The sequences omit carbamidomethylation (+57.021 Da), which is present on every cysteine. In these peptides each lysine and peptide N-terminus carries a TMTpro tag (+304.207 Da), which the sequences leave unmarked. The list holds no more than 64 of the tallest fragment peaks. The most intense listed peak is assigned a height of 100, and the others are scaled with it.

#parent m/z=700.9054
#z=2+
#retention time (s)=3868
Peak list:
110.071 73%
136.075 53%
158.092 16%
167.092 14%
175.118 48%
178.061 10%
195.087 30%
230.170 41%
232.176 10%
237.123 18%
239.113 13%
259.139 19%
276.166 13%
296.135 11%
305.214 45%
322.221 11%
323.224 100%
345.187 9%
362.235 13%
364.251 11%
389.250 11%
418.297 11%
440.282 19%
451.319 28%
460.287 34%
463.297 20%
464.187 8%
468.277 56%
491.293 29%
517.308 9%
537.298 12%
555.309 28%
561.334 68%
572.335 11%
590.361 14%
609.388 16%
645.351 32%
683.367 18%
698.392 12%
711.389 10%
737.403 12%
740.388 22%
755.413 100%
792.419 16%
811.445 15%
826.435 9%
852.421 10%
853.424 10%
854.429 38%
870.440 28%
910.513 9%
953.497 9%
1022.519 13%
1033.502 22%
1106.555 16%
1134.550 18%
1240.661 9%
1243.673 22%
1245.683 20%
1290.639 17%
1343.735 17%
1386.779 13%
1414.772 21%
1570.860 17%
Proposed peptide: WVSDSAK (prob. 90%)
Elemental formula: C51[13C]14H103N11[15N]4O18 | Theoretical neutral mass: 1399.7957 Da | Share of listed intensity explained: 13% | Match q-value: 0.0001 | Protein's organism: Mus musculus | Measured neutral mass: 1399.796 Da
Peak assignments: 305.214 cleaved tag, 491.293 b1, 451.319 y1, 463.297 a1, 792.419 b4, 609.388 y3, 811.445 y5, 590.361 b2, 910.513 y6

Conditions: The material is from Mus musculus. Conditions of this sample: material: chondrocytes; extract: total protein (unenriched); fraction: 11. The proteins were cleaved with trypsin. The data come from Orbitrap Fusion Lumos.